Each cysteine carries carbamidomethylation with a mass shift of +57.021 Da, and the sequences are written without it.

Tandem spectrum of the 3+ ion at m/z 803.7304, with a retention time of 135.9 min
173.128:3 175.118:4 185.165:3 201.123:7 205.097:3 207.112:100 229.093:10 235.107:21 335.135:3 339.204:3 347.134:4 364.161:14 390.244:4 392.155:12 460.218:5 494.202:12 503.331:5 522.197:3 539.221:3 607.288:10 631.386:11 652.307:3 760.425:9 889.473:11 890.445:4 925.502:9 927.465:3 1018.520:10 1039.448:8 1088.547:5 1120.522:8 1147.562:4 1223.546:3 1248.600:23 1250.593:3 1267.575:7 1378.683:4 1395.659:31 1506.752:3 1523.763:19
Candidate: SFFGGNYIKFTEEEEQLSRK (firm, 99%)
Monoisotopic mass: 2408.1648 Da
Precursor mass error: +1.9 ppm
Intensity explained: 74%
Bond coverage: 11 of 19
Source protein: Cocaine esterase (CES2, O00748)
Organism: Homo sapiens
Marked peaks:
173.128 3 int LS-CO
175.118 4 ?
185.165 3 ?
201.123 7 int LS
205.097 3 int FG
207.112 100 a2
229.093 10 int GGN
235.107 21 b2
335.135 3 int GNY
339.204 3 ?
347.134 4 ?
364.161 14 b3-H2O
390.244 4 y3
392.155 12 int GGNY
460.218 5 ?
494.202 12 ?
503.331 5 y4
522.197 3 ?
539.221 3 ?
607.288 10 ?
631.386 11 y5
652.307 3 ?
760.425 9 y6
889.473 11 y7
890.445 4 ?
925.502 9 ?
927.465 3 ?
1018.520 10 y8
1039.448 8 ?
1088.547 5 ?
1120.522 8 ?
1147.562 4 y9
1223.546 3 ?
1248.600 23 y10
1250.593 3 ?
1267.575 7 ?
1378.683 4 ?
1395.659 31 y11
1506.752 3 y12-NH3
1523.763 19 y12

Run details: The sample originates from Homo sapiens. The sample: material: colon mucosa biopsy; clinical group: rheumatoid arthritis, gastrointestinal healthy; method: label-free LC-MS/MS, Q Exactive Plus, positive DDA. The digestion used trypsin. Fragmentation: HCD.